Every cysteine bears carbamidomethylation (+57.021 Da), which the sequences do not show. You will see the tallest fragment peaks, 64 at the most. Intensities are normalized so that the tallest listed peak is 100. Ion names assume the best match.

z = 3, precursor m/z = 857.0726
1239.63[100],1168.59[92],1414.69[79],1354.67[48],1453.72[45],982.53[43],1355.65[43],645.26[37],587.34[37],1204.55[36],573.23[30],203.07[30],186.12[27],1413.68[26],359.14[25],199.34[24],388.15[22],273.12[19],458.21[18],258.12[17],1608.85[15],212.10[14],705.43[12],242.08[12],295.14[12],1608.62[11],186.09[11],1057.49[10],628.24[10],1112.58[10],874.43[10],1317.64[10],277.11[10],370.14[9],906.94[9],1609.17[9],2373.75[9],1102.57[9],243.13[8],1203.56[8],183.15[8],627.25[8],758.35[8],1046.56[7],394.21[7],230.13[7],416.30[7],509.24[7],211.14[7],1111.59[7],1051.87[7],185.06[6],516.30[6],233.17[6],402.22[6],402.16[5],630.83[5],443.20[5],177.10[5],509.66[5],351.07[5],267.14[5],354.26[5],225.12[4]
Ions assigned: 416.30 = y3 | 705.43 = y6 | 982.53 = y8 | 1111.59 = y9 | 1168.59 = y10 | 1239.63 = y11 | 1354.67 = y12 | 1453.72 = y13 | 203.07 = b2 | 388.15 = b4 | 645.26 = b6 | 758.35 = b7 | 185.06 = b2-H2O | 242.08 = b3-H2O | 370.14 = b4-H2O | 627.25 = b6-H2O | 628.24 = b6-NH3 | 183.15 = int IP-CO | 186.09 = int GQ | 211.14 = int IP | 212.10 = int PGG | 230.13 = int WA-CO | 258.12 = int WA | 273.12 = int SGQ | 359.14 = int PGGM[+15.9949] | 443.20 = int GQWA | 458.21 = int PGGM[+15.9949]V | 573.23 = int PGGM[+15.9949]VD
Leading candidate: DSGQWAIPGGM[+15.9949]VDAGENYTSTLKR
Confidence: high, 99%
Modifications: oxidation on M11; Elemental formula: C109H169N31O39S; Bond coverage: 12 of 23; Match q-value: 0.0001

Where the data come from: Organism: Schistosoma mansoni. Conditions of this sample: material: esophageal fragment; time: adult, 45 days after mouse infection. Protease: trypsin.